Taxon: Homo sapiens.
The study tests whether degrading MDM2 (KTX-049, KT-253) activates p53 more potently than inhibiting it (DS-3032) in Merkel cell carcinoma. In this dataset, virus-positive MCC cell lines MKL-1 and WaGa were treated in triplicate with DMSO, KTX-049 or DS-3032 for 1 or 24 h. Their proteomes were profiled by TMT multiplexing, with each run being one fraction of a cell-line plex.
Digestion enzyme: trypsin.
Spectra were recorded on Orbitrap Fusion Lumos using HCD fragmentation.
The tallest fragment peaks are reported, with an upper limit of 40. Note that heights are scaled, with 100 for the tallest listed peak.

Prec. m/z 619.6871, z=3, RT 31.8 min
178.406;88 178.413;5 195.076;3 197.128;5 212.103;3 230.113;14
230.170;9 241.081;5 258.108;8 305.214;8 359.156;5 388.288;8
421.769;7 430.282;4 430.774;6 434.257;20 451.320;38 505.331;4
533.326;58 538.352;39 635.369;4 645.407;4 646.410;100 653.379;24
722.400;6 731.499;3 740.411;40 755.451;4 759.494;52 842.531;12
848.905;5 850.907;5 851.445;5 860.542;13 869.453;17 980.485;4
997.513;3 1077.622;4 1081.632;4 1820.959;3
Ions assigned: 451.320 y(1), 538.352 y(2), 653.379 y(3), 740.411 y(4), 869.453 y(5), 997.513 y(6), 434.257 b(1), 533.326 b(2), 646.410 b(3), 759.494 b(4), 860.542 b(5), 635.369 y(3)-H2O, 722.400 y(4)-H2O, 851.445 y(5)-H2O, 980.485 y(6)-NH3, 842.531 b(5)-H2O, 505.331 a(2), 731.499 a(4), 212.103 internal TQ-H2O, 230.113 internal TQ, 258.108 internal QE, 359.156 internal TQE, 305.214 intact tag
Suggested sequence: [TMTpro]-EVILTQESDSK[TMTpro]
Estimated confidence: 99%
Modified residues: a TMTpro tag on the N-terminus and a TMTpro tag on K11
Formula: C68[13C]14H139N15[15N]4O28
Error: +0.4 ppm
Share of listed intensity explained: 74%
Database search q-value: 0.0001
Protein match: TBC1 domain family member 23 (TBC1D23, Q9NUY8)
Measured neutral mass: 1856.039 Da
Order not shown by the fragments: none